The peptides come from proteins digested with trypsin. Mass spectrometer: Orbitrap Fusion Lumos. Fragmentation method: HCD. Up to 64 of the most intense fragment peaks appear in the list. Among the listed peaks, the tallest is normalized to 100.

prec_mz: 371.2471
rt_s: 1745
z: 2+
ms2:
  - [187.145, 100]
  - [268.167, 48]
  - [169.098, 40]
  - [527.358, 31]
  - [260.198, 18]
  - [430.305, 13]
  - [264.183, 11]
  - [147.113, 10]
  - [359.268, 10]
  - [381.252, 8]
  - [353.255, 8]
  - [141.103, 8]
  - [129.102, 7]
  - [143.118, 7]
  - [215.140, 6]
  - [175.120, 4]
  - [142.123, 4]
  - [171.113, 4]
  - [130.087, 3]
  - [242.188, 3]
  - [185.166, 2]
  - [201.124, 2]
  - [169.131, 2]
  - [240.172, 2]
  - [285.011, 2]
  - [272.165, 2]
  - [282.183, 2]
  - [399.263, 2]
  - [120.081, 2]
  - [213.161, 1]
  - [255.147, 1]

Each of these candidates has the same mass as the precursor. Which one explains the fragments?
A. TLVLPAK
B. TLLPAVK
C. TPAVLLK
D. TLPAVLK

Selected: D, TLPAVLK. The b and y ion matches total 4 for A, 4 for B, 2 for C and 7 for D.

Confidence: fairly confident, 95%
Ion assignments: a2 at 187.145 | internal PAV at 268.167 | internal PA at 169.098 | y5 at 527.358 | y2 at 260.198 | y4 at 430.305 | y5(2+) at 264.183 | y1 at 147.113 | y3 at 359.268 | internal LPAV at 381.252 | internal PA-CO at 141.103 | y1-H2O at 129.102 | internal AV-CO at 143.118 | b2 at 215.140 | internal AV at 171.113 | y1-NH3 at 130.087 | y2-H2O at 242.188 | internal VL-CO at 185.166 | internal LPA at 282.183 | internal VL at 213.161